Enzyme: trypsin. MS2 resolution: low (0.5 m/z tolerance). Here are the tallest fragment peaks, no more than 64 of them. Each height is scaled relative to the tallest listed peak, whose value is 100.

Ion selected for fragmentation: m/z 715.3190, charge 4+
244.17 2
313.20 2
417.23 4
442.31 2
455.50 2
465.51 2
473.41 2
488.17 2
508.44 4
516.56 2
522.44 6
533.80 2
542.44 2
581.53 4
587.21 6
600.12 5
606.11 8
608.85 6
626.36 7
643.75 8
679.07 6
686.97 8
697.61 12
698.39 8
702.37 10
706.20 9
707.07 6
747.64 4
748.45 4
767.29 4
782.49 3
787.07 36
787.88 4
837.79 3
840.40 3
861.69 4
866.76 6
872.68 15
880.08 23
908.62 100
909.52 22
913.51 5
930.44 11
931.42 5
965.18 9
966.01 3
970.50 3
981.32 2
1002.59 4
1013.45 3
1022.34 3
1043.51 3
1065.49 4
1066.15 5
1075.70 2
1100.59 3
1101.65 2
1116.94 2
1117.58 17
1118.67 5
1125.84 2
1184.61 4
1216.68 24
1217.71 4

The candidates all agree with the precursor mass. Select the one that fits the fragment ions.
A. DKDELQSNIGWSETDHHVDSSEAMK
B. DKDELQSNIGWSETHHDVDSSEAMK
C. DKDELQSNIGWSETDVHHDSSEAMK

The answer is B, DKDELQSNIGWSETHHDVDSSEAMK. Matched b and y ions: 23 for A, 26 for B and 23 for C.

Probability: 99%
Peak identities: 767.29 -> y7 | 981.32 -> y9 +DV | 787.07 -> y14++ | 880.08 -> y15++ +W | 908.62 -> y16++ +G | 606.11 -> y16+++ | 965.18 -> y17++ +I | 1065.49 -> y19++ +SN | 872.68 -> y23+++ | 244.17 -> b2 +DK | 488.17 -> b4 +DE | 930.44 -> b8 | 1043.51 -> b9 +I | 931.42 -> b8 M+1